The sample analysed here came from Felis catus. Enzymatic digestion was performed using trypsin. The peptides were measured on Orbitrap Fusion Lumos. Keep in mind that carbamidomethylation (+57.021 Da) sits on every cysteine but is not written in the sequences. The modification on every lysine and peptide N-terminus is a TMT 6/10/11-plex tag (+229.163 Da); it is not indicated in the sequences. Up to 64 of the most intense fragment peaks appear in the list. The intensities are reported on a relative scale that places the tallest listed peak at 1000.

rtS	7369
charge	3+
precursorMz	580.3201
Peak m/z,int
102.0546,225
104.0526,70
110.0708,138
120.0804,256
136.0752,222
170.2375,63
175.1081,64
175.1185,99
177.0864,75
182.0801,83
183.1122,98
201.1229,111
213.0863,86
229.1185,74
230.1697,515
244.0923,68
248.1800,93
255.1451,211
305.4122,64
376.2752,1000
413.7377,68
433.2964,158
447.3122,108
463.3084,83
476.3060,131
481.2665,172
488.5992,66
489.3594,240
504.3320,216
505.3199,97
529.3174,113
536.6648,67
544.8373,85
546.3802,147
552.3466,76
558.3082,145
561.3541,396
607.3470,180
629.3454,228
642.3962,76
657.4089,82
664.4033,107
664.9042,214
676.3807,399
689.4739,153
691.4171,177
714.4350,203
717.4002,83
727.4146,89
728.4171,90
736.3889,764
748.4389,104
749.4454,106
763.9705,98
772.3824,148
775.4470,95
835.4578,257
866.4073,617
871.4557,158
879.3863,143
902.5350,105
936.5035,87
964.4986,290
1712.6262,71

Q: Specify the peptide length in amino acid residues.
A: Its length is 11 residues.

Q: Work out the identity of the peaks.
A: 102.0546 is imm(E), 104.0526 is imm(M), 120.0804 is imm(F), 230.1697 is intact tag, 376.2752 is y1+, 476.3060 is b2+, 504.3320 is y2+, 561.3541 is y3+, 607.3470 is b3+, 676.3807 is y4+, 736.3889 is b4+, 775.4470 is y5+, 835.4578 is b5+, 936.5035 is a6+, 964.4986 is b6+

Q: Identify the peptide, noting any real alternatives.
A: FVMEVEVDGQK
Confidence: almost certain
Next best: none in contention

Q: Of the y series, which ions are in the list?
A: y1, y2, y3, y4 and y5.

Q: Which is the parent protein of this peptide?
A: Interleukin enhancer binding factor 3 (ILF3, A0ABI7Y749), residues 555 to 565 (not unique: other genes encoding it, 1).